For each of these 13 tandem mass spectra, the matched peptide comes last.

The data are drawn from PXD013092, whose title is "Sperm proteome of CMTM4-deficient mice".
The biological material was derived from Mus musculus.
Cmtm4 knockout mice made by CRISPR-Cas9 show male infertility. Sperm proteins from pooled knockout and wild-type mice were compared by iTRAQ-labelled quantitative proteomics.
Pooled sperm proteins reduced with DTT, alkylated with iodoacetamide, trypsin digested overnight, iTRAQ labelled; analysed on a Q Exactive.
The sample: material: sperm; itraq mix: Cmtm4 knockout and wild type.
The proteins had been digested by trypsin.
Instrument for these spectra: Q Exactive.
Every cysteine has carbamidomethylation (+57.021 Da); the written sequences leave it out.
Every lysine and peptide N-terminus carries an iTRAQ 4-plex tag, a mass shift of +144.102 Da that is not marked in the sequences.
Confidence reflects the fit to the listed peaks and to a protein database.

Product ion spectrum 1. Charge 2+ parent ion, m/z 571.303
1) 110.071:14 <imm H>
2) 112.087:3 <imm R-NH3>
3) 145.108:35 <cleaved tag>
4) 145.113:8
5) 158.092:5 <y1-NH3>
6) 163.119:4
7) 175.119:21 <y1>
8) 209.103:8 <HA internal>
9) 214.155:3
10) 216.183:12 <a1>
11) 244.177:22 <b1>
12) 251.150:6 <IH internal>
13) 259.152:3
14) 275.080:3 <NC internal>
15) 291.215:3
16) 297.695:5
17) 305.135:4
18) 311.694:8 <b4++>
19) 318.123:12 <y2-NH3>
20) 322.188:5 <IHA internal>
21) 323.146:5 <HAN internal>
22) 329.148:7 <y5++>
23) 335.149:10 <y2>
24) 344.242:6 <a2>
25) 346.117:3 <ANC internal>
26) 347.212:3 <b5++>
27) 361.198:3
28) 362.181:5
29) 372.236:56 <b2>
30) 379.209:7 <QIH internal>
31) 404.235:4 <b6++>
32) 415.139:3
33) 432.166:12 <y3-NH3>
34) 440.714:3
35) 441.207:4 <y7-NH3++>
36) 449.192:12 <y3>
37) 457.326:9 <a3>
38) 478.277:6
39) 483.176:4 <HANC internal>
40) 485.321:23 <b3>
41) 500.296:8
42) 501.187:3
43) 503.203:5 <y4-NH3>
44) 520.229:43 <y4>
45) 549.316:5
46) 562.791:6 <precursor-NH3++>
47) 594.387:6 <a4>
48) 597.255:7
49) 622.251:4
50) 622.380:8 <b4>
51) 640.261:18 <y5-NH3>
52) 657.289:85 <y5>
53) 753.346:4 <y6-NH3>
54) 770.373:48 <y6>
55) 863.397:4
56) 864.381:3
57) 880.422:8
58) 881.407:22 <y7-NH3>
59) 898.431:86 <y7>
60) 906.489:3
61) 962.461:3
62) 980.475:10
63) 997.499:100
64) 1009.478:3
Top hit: VQIHANCR (high)
PTMs: only the fixed ones | Monoisotopic mass: 1140.5944 Da | From protein: Cilia- and flagella-associated protein 20 (Cfap20, Q8BTU1) | Species: Mus musculus

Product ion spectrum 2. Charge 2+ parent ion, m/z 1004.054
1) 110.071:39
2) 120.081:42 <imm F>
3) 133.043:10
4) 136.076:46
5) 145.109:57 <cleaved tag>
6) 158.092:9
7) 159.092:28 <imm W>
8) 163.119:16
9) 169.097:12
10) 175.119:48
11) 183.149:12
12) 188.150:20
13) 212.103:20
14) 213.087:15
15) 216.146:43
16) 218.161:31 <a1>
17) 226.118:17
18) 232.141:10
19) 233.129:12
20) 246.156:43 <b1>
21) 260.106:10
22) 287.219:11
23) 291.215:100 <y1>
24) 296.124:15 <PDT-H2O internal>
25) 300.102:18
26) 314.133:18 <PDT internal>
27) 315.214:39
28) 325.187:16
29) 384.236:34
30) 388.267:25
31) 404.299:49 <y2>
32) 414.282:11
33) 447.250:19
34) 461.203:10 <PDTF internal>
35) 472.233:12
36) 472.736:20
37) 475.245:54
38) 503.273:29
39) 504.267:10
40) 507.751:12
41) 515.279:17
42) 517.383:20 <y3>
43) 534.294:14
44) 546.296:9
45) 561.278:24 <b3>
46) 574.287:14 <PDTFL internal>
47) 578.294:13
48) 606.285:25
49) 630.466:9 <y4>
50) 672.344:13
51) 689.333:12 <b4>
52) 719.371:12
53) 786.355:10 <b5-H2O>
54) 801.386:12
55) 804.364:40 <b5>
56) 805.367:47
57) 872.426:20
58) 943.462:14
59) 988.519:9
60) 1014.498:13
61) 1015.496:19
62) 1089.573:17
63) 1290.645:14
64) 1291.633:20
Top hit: TWEQDPDTFLIIIK (high)
PTMs: only the fixed ones | Monoisotopic mass: 2006.0968 Da | From protein: 3-hydroxyisobutyryl-CoA hydrolase, mitochondrial (Hibch, Q8QZS1) | Species: Mus musculus

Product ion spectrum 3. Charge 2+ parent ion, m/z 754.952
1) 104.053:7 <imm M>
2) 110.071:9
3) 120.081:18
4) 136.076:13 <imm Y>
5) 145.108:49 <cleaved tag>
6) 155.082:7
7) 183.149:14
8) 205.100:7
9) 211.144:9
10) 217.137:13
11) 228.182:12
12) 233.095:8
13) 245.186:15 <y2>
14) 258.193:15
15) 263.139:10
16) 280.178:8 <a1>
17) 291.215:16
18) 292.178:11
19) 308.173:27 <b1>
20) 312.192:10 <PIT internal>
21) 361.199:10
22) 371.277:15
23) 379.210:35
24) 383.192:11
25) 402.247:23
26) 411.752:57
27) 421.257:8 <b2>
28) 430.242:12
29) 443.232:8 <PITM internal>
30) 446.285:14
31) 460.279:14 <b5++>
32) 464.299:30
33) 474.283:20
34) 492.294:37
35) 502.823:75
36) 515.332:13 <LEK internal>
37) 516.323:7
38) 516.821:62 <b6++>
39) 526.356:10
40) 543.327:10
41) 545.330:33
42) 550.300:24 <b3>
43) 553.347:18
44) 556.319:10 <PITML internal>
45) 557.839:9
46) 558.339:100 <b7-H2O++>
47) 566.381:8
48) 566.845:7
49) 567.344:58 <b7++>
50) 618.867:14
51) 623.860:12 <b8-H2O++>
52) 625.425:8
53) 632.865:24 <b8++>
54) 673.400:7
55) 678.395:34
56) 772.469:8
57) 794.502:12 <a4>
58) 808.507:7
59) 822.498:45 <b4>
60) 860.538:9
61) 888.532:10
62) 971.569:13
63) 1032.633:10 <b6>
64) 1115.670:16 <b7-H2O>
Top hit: YLEKPITMLL (high)
PTMs: only the fixed ones | Monoisotopic mass: 1507.8928 Da | From protein: Dihydrolipoyllysine-residue acetyltransferase component of pyruvate dehydrogenase complex, mitochondrial (Dlat, Q8BMF4) | Species: Mus musculus

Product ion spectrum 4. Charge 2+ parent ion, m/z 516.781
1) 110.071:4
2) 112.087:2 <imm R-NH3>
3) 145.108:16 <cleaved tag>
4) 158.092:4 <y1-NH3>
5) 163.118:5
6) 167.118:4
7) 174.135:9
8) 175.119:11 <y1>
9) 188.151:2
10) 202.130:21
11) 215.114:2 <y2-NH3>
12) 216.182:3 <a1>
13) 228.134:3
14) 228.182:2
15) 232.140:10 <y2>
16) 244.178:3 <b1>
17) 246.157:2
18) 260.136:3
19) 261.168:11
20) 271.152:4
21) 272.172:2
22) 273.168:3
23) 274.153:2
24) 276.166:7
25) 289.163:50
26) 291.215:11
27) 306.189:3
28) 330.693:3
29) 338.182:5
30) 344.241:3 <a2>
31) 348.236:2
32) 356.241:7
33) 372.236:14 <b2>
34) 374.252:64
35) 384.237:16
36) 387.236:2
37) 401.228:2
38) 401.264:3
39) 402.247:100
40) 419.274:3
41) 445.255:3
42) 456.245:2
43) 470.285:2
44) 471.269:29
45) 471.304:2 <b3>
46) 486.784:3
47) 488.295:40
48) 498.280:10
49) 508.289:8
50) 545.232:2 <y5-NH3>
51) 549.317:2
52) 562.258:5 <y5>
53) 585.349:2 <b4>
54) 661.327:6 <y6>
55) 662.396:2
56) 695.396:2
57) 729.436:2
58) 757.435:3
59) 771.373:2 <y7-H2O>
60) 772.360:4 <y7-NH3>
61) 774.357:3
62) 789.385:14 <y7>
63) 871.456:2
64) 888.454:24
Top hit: VQVNSEGR (fairly high)
PTMs: only the fixed ones | Monoisotopic mass: 1031.5482 Da | From protein: Pyridine nucleotide-disulfide oxidoreductase domain-containing protein 2 (Pyroxd2, Q3U4I7) | Species: Mus musculus

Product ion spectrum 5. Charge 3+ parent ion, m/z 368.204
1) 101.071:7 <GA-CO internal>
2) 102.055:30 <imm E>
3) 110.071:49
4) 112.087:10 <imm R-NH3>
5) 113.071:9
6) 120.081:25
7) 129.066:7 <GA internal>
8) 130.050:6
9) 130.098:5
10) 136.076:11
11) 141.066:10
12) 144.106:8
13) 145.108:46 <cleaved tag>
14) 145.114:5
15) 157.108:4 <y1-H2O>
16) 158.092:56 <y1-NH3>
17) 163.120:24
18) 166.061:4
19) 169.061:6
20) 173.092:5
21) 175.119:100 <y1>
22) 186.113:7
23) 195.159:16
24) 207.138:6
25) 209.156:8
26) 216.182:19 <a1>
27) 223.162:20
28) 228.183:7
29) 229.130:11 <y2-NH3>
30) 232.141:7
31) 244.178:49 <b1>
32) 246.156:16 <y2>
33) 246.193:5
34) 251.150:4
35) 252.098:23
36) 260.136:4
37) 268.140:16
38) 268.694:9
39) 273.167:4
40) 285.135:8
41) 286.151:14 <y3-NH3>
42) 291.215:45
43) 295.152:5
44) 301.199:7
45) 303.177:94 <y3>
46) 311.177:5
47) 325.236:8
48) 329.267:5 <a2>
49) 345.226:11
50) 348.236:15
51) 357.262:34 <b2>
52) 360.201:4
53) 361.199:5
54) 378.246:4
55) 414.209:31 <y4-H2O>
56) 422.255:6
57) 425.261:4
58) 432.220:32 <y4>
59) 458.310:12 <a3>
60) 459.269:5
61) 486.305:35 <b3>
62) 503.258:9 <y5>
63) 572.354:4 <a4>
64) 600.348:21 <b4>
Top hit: VLENAEGAR (high)
PTMs: only the fixed ones | Monoisotopic mass: 1101.5900 Da | From protein: Stress-70 protein, mitochondrial (Hspa9, P38647) | Species: Mus musculus

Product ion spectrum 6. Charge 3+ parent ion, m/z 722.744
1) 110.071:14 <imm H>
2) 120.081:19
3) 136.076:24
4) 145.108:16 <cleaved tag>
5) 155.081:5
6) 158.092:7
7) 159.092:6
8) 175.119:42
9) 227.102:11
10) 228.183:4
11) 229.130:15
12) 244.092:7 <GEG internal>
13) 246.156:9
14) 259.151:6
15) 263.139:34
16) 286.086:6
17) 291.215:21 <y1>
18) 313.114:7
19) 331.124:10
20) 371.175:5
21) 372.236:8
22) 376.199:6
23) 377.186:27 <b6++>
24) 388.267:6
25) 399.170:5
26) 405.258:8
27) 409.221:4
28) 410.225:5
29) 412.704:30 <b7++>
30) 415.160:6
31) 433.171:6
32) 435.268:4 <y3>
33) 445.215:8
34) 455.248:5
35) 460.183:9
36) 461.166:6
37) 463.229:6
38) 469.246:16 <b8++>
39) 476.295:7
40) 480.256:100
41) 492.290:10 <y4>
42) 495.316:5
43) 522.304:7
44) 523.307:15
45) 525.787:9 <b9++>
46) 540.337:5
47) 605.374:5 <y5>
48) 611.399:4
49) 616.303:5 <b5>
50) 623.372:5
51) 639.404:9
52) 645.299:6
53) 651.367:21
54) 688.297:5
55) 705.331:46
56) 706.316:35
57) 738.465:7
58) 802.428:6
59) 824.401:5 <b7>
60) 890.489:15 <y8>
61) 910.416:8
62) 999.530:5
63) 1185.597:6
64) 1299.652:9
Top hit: VGEGEHAILLLPGMLGSGK (high)
PTMs: only the fixed ones | Monoisotopic mass: 2165.2122 Da | From protein: Serine hydrolase BPHL (Bphl, Q8R164) | Species: Mus musculus

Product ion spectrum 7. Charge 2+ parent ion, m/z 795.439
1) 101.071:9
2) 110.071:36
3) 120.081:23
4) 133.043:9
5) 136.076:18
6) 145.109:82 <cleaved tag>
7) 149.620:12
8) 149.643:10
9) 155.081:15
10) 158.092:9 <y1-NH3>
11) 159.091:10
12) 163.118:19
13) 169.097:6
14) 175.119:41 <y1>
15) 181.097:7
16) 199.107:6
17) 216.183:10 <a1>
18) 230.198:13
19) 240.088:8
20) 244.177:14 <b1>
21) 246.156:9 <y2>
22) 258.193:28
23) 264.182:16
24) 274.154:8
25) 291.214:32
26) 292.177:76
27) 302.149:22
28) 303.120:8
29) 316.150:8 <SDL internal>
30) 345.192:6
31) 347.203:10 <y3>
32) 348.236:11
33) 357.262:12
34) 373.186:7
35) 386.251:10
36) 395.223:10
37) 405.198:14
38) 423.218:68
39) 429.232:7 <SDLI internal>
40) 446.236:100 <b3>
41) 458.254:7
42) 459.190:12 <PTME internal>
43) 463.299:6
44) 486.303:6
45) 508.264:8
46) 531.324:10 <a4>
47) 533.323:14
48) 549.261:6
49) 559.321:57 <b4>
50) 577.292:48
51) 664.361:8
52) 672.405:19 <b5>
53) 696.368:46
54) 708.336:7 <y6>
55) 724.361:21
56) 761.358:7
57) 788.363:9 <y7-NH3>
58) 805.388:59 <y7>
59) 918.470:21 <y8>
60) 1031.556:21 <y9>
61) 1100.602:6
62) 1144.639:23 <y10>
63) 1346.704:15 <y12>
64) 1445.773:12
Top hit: VSDLIIPTMETAR (high)
PTMs: only the fixed ones | Monoisotopic mass: 1588.8616 Da | From protein: Dynein axonemal heavy chain 3 (Dnah3, Q8BW94) | Species: Mus musculus

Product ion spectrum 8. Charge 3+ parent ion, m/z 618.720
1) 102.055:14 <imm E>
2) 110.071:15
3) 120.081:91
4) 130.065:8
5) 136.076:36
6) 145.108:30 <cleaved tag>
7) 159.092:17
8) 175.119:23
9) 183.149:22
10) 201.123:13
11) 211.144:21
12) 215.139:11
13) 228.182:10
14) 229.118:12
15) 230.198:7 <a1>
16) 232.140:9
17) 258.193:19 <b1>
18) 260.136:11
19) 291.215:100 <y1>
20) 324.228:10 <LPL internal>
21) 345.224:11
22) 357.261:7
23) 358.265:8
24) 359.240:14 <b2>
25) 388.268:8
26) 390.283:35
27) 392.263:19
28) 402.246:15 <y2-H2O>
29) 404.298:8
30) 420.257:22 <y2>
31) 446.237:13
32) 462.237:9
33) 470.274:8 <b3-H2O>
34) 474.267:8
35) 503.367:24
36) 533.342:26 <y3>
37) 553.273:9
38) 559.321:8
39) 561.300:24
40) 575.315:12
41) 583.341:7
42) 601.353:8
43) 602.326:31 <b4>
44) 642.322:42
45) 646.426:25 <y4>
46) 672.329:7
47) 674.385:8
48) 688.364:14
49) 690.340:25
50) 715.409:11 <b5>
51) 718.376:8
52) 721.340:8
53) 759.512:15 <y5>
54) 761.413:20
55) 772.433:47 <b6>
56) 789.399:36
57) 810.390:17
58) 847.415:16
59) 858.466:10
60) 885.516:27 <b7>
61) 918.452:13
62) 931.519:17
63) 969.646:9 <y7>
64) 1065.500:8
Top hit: LTENIGLPLILLEK (high)
PTMs: only the fixed ones | Monoisotopic mass: 1853.1481 Da | From protein: CMT1A duplicated region transcript 4 protein homolog (Cdrt4, Q9DA64) | Species: Mus musculus

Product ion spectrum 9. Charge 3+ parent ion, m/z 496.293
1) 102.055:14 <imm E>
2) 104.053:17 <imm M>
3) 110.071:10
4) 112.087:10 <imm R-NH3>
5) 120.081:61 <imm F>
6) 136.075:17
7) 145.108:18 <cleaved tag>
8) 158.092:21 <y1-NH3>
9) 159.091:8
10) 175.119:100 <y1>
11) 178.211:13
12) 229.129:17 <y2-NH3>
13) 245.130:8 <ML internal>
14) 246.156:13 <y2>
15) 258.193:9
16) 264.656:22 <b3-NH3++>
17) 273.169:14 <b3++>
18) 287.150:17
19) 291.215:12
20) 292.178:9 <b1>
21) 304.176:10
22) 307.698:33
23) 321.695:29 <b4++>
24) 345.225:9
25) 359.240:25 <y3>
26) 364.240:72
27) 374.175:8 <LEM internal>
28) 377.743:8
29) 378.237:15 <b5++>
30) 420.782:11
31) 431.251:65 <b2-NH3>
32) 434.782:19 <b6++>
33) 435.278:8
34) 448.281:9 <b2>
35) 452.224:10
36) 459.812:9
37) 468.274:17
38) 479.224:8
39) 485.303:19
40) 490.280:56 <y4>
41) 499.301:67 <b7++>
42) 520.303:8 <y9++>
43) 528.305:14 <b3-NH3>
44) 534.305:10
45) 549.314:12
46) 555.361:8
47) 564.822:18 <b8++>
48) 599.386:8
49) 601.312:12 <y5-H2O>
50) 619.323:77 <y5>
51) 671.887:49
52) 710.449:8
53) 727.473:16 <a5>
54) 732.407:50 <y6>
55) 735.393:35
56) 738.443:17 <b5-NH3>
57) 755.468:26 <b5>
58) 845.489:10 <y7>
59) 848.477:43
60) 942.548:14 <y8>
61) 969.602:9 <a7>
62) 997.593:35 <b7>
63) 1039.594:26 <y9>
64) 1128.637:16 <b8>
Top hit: FRPPLLEMLAR (high)
PTMs: only the fixed ones | Monoisotopic mass: 1485.8612 Da | From protein: WD repeat-containing protein 7 (Wdr7, Q920I9) | Species: Mus musculus

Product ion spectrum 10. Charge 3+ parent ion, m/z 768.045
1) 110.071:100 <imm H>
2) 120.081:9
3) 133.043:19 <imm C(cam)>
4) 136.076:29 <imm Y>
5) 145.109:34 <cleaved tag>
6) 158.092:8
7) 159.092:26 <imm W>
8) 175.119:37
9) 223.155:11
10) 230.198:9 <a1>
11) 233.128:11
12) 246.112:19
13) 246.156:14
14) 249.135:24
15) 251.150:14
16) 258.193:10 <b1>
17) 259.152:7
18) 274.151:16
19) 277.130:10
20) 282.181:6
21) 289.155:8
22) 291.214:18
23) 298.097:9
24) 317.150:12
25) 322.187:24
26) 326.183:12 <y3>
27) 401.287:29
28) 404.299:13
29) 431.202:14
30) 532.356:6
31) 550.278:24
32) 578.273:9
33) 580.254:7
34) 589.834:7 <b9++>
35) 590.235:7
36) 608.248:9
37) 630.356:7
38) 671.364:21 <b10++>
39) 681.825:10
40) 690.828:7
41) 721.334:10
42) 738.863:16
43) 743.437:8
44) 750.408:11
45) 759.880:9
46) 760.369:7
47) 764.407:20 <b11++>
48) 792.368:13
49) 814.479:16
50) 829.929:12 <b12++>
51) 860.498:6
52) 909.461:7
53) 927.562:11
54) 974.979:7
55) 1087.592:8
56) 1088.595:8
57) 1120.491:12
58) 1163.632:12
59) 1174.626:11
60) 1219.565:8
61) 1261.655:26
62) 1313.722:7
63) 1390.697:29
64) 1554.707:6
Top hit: LHCLGRPLSYWMTGCHLG (fairly high)
PTMs: only the fixed ones | Monoisotopic mass: 2301.1091 Da | From protein: Lysozyme-like protein 6 (Lyzl6, Q9DA11) | Species: Mus musculus

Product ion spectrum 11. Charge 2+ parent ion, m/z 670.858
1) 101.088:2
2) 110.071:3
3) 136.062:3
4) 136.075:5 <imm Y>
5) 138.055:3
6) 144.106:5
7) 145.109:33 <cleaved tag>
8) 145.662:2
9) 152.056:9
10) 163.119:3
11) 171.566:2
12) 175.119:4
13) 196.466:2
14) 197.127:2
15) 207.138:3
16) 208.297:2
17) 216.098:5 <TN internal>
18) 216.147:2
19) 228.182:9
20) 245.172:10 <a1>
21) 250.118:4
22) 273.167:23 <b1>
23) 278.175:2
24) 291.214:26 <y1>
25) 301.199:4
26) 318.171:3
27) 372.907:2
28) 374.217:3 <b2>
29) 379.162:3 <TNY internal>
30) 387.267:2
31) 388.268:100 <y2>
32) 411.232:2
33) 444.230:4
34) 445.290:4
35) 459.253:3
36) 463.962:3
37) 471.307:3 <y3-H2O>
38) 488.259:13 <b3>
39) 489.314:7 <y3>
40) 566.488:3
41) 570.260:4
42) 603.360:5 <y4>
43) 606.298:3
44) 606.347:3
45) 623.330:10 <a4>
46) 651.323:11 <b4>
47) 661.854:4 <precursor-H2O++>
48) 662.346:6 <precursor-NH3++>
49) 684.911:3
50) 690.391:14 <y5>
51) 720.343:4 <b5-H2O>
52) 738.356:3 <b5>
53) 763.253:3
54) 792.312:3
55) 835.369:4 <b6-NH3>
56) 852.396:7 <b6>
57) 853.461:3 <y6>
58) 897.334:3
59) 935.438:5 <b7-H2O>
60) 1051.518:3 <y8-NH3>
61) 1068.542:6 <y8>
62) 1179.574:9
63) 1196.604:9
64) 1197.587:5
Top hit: QTNYSNTPK (high)
PTMs: only the fixed ones | Monoisotopic mass: 1339.6976 Da | From protein: Thioredoxin domain-containing protein 2 (Txndc2, Q6P902) | Species: Mus musculus

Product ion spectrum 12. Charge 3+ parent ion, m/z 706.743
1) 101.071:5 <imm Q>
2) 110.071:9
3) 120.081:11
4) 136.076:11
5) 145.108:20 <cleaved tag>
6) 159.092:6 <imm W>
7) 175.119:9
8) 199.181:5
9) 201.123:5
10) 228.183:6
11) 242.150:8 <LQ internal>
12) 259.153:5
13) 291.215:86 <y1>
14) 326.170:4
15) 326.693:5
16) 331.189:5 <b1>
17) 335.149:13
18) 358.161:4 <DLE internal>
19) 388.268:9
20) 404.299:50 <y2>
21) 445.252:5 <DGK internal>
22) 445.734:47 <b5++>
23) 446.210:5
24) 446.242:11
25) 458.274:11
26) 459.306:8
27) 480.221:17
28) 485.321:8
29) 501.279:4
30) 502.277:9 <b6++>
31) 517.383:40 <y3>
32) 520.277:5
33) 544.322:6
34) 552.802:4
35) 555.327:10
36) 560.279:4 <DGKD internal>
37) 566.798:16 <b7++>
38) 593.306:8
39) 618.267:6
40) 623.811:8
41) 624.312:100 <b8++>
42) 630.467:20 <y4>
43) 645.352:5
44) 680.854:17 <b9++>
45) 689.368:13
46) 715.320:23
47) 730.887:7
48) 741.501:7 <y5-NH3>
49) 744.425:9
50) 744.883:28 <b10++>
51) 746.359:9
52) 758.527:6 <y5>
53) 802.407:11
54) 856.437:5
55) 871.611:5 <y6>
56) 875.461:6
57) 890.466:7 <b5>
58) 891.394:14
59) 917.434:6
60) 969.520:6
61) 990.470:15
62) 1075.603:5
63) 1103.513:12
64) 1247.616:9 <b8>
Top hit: WDGKDLEDLQILIK (high)
PTMs: only the fixed ones | Monoisotopic mass: 2117.2098 Da | From protein: Aconitate hydratase, mitochondrial (Aco2, Q99KI0) | Species: Mus musculus

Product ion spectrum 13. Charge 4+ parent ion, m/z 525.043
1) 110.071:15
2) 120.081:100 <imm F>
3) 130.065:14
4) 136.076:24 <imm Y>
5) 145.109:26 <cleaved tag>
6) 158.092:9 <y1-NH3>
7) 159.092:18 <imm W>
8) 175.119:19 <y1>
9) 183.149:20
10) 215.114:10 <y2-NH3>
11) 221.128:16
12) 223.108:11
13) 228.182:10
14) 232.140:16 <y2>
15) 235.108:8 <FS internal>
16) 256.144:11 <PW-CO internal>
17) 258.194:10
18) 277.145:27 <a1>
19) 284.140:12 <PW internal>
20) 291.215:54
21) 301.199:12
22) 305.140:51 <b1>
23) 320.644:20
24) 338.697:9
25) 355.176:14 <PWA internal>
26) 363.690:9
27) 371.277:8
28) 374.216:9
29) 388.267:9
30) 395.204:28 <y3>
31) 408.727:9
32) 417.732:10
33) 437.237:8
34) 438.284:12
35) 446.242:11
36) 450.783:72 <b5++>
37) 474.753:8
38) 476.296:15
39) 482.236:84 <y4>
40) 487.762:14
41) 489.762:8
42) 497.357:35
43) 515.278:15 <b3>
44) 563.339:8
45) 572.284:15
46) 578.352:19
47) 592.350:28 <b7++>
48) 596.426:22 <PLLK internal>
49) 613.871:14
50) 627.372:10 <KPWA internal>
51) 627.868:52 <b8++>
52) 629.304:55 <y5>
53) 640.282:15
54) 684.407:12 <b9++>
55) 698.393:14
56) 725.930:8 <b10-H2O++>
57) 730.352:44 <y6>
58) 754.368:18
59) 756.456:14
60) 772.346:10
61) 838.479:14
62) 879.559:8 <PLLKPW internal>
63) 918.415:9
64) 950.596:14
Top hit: CPLLKPWALTFSYGR (high)
PTMs: only the fixed ones | Monoisotopic mass: 2096.1485 Da